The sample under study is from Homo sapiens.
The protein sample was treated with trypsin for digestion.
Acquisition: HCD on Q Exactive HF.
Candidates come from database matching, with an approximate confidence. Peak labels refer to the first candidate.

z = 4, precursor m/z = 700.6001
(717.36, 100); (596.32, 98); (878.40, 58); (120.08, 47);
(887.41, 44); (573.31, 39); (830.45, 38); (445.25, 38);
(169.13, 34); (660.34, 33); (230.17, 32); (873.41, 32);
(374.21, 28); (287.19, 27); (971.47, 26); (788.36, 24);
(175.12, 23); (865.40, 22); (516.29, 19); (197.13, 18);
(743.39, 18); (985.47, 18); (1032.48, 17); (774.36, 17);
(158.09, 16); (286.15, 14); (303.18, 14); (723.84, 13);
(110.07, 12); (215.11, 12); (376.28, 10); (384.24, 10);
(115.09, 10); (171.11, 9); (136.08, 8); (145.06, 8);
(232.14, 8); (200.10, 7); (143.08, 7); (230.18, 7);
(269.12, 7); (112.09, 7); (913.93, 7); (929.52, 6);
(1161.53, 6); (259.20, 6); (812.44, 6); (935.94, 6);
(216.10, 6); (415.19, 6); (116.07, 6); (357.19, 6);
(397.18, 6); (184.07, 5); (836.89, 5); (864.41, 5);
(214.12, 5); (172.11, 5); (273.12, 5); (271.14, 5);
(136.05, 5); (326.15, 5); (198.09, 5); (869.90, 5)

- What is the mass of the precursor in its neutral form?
  2798.371 Da, calculated as (m/z − 1.00728) × 4.

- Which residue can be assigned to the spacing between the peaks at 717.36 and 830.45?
  The gap amounts to 113.09; the matching residue is leucine or isoleucine (L/I) at residue mass 113.08.

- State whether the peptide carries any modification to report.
  Yes. Present: a TMT 6/10/11-plex tag on the N-terminus.

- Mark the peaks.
  y1 +R at 175.12, y2 +G at 232.14, y3 +A at 303.18, y4 +A at 374.21, y5 +A at 445.25, y6 +A at 516.29, y7 +G at 573.31, y8 +S at 660.34, y9 +G at 717.36, y10 +L at 830.45, y11 +V at 929.52, b1 +(+229.16)-G at 287.19, b2 +P at 384.24, b4 +PD at 596.32, b5 +F at 743.39, b8 +SSD at 1032.48, b9 +E at 1161.53, b11 2+ +ER at 723.84, b12 2+ +E at 788.36, b13 2+ +P at 836.89, b14 2+ +T at 887.41, b15 2+ +P at 935.94, b16 2+ +V at 985.47, y1-NH3 at 158.09, y2-NH3 at 215.11, y3-NH3 at 286.15, y4-NH3 at 357.19, y10-H2O at 812.44, b14-H2O 2+ at 878.40, a1 at 259.20, int AA-CO at 115.09, int AA at 143.08, int GS at 145.06, int PV-CO at 169.13, int LG at 171.11, int PV at 197.13, int SGA-H2O at 198.09, int GAA at 200.10, int AAA at 214.12, int SGA at 216.10, int GAAA at 271.14, int GSGA at 273.12, int EER-H2O at 397.18, int EER at 415.19, imm R-NH3 at 112.09, imm F at 120.08, cleaved tag at 230.17

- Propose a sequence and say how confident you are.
  (+229.16)-GPPDFSSDEEREPTPVLGSGAAAAGR
Confidence: confident